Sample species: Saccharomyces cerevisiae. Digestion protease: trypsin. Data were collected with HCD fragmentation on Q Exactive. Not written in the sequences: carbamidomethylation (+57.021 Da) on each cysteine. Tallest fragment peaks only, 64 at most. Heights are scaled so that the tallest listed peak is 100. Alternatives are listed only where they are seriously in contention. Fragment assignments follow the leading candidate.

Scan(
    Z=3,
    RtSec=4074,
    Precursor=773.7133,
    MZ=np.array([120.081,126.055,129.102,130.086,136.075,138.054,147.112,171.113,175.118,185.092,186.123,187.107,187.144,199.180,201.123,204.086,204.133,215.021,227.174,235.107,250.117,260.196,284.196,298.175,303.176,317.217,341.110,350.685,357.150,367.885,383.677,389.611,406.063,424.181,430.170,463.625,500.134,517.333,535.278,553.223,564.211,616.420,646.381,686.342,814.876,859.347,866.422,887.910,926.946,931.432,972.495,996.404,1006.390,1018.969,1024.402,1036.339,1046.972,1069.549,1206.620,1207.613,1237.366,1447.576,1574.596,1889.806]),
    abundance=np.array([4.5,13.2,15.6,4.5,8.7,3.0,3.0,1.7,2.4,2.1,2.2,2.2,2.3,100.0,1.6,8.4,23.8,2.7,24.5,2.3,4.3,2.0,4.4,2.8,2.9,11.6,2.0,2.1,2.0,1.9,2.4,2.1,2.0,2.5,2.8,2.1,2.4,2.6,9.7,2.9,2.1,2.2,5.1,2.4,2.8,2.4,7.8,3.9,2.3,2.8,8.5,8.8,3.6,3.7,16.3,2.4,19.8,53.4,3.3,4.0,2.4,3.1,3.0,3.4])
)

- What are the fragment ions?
  147.112 -> y1 +K, 204.133 -> y2 +G, 317.217 -> y3 +L, 517.333 -> y5 +SL, 646.381 -> y6 +E, 972.495 -> y9 +PND, 1069.549 -> y10 +P, 535.278 -> y10^2+, 887.910 -> y15^2+, 931.432 -> y16^2+ +S, 1046.972 -> y19^2+ +GSS, 227.174 -> b2 +LI, 284.196 -> b3 +G, 1889.806 -> b17, 129.102 -> y1-H2O, 130.086 -> y1-NH3, 186.123 -> y2-H2O, 187.107 -> y2-NH3, 199.180 -> a2, 171.113 -> internal-IG, 201.123 -> internal-SL, 235.107 -> internal-SF, 424.181 -> internal-PPND, 430.170 -> internal-EYH, 553.223 -> internal-PPNDE, 120.081 -> imm F, 136.075 -> imm Y

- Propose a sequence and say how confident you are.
  LIGSSSFEEYHPPNDESLLGK [0.99]

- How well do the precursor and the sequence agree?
  Calculated m/z: 773.7095; error: +4.9 ppm.

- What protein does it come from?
  Dolichyl-diphosphooligosaccharide--protein glycosyltransferase subunit 1 (OST1, P41543), residues 177 to 197.

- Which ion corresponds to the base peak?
  At m/z 199.180 the ion is a2, which denotes the first 2 residues (LI), charge 1+, minus CO.

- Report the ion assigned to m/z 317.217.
  m/z 317.217, ion y3, the last 3 residues (LGK), charge 1+.